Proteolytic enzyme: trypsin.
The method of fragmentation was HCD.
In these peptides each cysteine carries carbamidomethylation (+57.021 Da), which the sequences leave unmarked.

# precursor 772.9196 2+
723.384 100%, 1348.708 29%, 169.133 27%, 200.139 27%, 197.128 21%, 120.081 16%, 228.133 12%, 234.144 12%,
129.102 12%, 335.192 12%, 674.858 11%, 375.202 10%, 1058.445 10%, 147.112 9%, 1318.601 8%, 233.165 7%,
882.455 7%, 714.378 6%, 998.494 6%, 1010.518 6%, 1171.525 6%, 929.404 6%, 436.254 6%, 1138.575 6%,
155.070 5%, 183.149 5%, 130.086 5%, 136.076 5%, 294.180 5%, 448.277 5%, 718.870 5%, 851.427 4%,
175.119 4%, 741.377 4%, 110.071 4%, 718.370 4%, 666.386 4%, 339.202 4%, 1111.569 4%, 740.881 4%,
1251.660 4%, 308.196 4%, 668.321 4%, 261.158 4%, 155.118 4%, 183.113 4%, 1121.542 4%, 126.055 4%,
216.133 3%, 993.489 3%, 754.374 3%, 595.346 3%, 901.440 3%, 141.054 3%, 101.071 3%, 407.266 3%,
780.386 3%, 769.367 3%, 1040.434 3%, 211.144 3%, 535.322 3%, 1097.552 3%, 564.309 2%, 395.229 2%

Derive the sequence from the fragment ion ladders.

The precursor ion at m/z 772.9196 carries charge 2+, so its neutral mass is 1543.825 Da.

The y series goes from the C-terminus, and its starting value is water plus a proton (19.018):
y1 147.112: +128.094 = K
y2 234.144: +87.032 = S
y3 335.192: +101.048 = T
y4 448.277: +113.085 = L/I
y5 595.346: +147.069 = F
y6 666.386: +71.040 = A
y8 882.455: +216.069 = a gap that may be D + T, or E + S (this step gives no order)
y9 1010.518: +128.063 = Q
y10 1138.575: +128.057 = Q
y11 1251.660: +113.085 = L/I
y12 1348.708: +97.048 = P
Between the last y ion and the whole peptide (MH+): 196.12 = a gap that may be P + V (this step gives no order)

The b ions, taken from the N-terminus, build up from a proton (1.007):
b2 197.128: +196.121 = a gap that may be P + V (this step gives no order)
b3 294.180: +97.052 = P
b4 407.266: +113.086 = L/I
b5 535.322: +128.056 = Q
b? 1097.552: +562.230 = a stretch of undetermined residues

What the steps support is [196.121]PLQQ[216.069]AFLTSK; they leave the rest open. Each L may be isoleucine.

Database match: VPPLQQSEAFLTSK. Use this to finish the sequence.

196.121: VP, 196.121 by calculation
216.069: SE, 216.075 by calculation
Total: 1543.825 Da calculated, 1543.825 Da from the precursor.

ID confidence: 99%
Ions assigned: y13++ = 723.384 | y12 = 1348.708 | a2 = 169.133 | b2 = 197.128 | immonium F = 120.081 | y2 = 234.144 | y1-H2O = 129.102 | y3 = 335.192 | y12++ = 674.858 | y1 = 147.112 | internal FL-CO = 233.165 | y8 = 882.455 | y13-H2O++ = 714.378 | y9 = 1010.518 | internal PPLQ = 436.254 | y10 = 1138.575 | internal PL-CO = 183.149 | y1-NH3 = 130.086 | b3 = 294.180 | y4 = 448.277 | y6 = 666.386 | internal PLQ = 339.202 | y11 = 1251.660 | internal PPL = 308.196 | internal FL = 261.158 | y10-NH3 = 1121.542 | y2-H2O = 216.133 | y9-NH3 = 993.489 | y5 = 595.346 | immonium Q = 101.071 | b4 = 407.266 | internal PL = 211.144 | b5 = 535.322 | b10 = 1097.552 | internal PPLQQ = 564.309